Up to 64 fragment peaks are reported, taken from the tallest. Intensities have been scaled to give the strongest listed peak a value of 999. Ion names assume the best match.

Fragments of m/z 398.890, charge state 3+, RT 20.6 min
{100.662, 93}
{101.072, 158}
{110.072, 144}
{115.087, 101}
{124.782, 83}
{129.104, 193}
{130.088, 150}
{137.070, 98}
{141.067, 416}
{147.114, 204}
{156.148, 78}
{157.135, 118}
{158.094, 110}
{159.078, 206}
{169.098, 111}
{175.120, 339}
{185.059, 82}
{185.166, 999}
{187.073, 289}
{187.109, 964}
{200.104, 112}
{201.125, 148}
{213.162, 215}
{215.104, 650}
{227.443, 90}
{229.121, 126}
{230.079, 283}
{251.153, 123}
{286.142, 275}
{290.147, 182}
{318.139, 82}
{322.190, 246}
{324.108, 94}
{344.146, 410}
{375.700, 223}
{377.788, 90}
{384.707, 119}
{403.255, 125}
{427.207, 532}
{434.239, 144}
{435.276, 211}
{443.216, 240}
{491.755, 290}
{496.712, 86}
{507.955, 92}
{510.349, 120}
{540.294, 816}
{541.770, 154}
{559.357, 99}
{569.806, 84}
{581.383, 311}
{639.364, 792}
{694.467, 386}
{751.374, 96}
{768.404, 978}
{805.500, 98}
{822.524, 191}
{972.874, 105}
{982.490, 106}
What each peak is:
* 175.12 = y1 +R
* 290.15 = y2 +D
* 427.21 = y3 +H
* 540.29 = y4 +L
* 639.36 = y5 +V
* 768.40 = y6 +E
* 384.71 = y6++
* 434.24 = y7++ +V
* 982.49 = y8 +D
* 491.76 = y8++
* 213.16 = b2 +LV
* 158.09 = y1-NH3
* 751.37 = y6-NH3
* 375.70 = y6-H2O++
* 185.17 = a2
* 187.11 = int(VD-CO)
* 201.13 = int(VE-CO)
* 215.10 = int(VD)
* 229.12 = int(VE)
* 251.15 = int(LH)
* 344.15 = int(DVE)
* 443.22 = int(VDVE)
* 110.07 = imm(H)
Candidate peptides:
#1 LVDVEVLHDR, 99%
Chemical formula: C52H87N15O17 | Calculated monoisotopic mass: 1193.6404 Da | Backbone bonds with an ion: 8 of 9 | Precursor neutral mass: 1193.648 Da

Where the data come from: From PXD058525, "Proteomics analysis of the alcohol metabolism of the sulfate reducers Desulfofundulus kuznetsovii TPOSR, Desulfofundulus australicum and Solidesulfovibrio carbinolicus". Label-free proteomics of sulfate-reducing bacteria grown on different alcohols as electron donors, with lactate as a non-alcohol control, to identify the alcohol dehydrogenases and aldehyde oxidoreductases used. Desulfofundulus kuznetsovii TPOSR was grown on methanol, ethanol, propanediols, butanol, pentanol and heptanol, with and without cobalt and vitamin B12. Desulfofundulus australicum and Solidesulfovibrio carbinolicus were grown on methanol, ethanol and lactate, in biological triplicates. Conditions of this sample: material: cells; genotype: wild type; treatment: electron donor: ethanol; dose: 20 mM; medium: sulfate basal medium with cobalt and vitamin B12; time: mid-exponential phase. Protease for the digest: trypsin. Instrument: Orbitrap Exploris 480, HCD.